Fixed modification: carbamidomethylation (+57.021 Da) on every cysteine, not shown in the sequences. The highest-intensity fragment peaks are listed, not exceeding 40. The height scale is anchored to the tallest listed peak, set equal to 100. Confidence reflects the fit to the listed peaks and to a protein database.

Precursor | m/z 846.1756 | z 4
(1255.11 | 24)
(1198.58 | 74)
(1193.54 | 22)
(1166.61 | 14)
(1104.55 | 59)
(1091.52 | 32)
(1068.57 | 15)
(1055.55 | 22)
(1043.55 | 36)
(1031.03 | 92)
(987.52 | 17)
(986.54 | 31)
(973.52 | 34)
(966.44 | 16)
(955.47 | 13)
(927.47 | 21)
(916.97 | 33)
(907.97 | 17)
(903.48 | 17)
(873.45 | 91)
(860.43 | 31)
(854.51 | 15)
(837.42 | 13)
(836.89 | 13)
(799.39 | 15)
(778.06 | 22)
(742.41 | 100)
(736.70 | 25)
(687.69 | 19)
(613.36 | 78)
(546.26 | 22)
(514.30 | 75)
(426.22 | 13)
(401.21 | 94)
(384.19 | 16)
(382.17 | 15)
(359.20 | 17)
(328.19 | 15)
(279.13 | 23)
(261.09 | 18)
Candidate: none found
Measured neutral mass: 3380.673 Da

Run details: Sampled organism(s): Homo sapiens. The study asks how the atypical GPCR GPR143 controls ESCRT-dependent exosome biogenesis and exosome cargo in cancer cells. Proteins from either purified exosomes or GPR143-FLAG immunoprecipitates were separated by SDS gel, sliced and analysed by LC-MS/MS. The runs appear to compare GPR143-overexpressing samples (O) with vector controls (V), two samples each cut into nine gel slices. Acquired on Q Exactive.